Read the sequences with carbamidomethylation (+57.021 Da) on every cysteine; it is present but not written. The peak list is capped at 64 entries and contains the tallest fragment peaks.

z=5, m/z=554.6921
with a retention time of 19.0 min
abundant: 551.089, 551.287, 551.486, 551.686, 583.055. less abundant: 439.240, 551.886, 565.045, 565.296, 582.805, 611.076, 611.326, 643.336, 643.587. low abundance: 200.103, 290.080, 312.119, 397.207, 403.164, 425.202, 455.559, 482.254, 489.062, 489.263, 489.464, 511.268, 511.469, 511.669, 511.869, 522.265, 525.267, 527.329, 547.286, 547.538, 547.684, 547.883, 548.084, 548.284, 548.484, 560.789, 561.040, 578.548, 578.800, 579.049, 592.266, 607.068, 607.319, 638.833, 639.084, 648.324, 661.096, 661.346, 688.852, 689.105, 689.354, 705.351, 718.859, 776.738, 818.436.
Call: QAELAAQKAREEEERAKREELER
Match confidence: 0.60
Other contenders: anything else (0.40)
Precursor neutral mass: 2768.424 Da
Peak annotations: b2 (200.103) | b3-NH3 (312.119) | b4-NH3 (425.202) | y10+++ (439.240) | y11+++ (482.254) | y20^5 (489.062) | y20^5 13C (489.263) | y20^5 13C2 (489.464) | y12+++ (525.267) | precursor-H2O^5 (551.089) | precursor-NH3^5 (551.287) | precursor-NH3^5 13C (551.486) | precursor-NH3^5 13C2 (551.686) | precursor-NH3^5 13C3 (551.886) | b13-H2O++ (718.859) | y19+++ (776.738)

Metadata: Derived from Homo sapiens. Sample conditions: strain: HEK293T; material: cells. Peptides were produced with trypsin as the protease. The fragmentation method was HCD.